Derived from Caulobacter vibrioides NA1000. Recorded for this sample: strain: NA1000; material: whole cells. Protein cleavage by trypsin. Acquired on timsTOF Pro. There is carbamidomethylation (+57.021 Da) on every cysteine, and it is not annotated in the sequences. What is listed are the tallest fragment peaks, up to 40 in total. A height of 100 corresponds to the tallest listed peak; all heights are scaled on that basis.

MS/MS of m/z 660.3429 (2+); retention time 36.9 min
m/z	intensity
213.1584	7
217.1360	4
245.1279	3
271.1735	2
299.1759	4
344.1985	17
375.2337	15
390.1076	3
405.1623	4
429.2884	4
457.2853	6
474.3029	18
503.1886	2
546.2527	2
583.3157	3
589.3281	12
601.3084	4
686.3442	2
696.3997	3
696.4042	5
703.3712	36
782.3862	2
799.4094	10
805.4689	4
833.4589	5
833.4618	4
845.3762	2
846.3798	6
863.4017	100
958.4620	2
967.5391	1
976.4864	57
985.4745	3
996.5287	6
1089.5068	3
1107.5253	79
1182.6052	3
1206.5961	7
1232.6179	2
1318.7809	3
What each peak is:
  213.16 b2
  271.17 y2-17
  344.20 b3
  375.23 y3
  390.11 int CND
  405.16 int MLC
  429.29 a4
  457.29 b4
  474.30 y4
  503.19 int LCND
  589.33 y5
  686.34 y6-17
  703.37 y6
  846.38 b7
  863.40 y7
  976.49 y8
  1089.51 y9-18
  1107.53 y9
  1206.60 y10
Likeliest peptide: LVMLCNDVSLR
Confidence: high, 99%
Calculated monoisotopic mass: 1318.6737 Da | Backbone bonds with an ion: 8 of 10 | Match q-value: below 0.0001 | From protein: Fumarylacetoacetase superfamily protein (CCNA_02614, A0A0H3CB03) | Residues the ladder does not order: S9-R11
Likely interfering peptide: SRPIELHYWPTPNGWK/3 at m/z 661.01, with b5 583.32, y5 601.31, b6 696.40, y7 799.41, b7 833.46, b8 996.53, b9 1182.61